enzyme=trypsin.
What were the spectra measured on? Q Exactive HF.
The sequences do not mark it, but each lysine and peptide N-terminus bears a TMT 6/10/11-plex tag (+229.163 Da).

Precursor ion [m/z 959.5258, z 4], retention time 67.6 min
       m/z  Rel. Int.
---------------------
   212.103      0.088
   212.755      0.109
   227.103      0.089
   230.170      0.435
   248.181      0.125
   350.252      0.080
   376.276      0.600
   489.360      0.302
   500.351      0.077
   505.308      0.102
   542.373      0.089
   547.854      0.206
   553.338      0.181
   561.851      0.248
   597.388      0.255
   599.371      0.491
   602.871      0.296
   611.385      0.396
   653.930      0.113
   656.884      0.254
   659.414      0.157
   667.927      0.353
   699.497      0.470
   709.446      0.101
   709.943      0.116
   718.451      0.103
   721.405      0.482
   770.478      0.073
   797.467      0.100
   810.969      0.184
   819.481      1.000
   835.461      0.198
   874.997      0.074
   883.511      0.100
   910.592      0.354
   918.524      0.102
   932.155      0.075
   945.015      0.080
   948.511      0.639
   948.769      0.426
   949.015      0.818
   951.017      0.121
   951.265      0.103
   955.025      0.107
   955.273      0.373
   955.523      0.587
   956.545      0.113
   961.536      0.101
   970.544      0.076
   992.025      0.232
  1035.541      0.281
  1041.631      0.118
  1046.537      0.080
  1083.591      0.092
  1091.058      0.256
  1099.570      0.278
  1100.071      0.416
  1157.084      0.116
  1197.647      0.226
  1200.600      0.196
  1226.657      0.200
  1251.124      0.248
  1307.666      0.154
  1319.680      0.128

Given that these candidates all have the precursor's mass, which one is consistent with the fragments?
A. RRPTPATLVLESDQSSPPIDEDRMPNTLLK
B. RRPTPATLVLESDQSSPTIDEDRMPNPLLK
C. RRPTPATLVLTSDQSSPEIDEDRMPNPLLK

RRPTPATLVLTSDQSSPEIDEDRMPNPLLK, labeled C. Matched b and y ions: 10 for A, 21 for B and 31 for C.

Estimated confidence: confident
Matched peaks: 212.103 [internal PN], 227.103 [internal PE], 230.170 [cleaved tag], 350.252 [y4++], 376.276 [y1], 489.360 [y2], 505.308 [b7++], 542.373 [b2], 553.338 [b8-NH3++], 561.851 [b8++], 599.371 [y8++], 602.871 [b9-NH3++], 611.385 [b9++], 656.884 [y9++], 659.414 [b10-NH3++], 667.927 [b10++], 699.497 [y4], 709.446 [b11-H2O++], 709.943 [b11-NH3++], 718.451 [b11++], 721.405 [y10++], 810.969 [b13-NH3++], 819.481 [b13++], 835.461 [y12++], 874.997 [b14-NH3++], 883.511 [b14++], 910.592 [y6], 932.155 [b23+++], 948.511 [y14++], 949.015 [y14++ iso1], 955.025 [p-H2O++++], 955.273 [p-NH3++++], 955.523 [p-NH3++++ iso1], 961.536 [b16-H2O++], 970.544 [b16++], 992.025 [y15++], 1035.541 [y16++], 1041.631 [y7], 1083.591 [b18++], 1091.058 [y17-NH3++], 1099.570 [y17++], 1100.071 [y17++ iso1], 1157.084 [y18++], 1197.647 [b20++], 1200.600 [y19++], 1251.124 [y20++], 1307.666 [y21++], 1319.680 [b22++]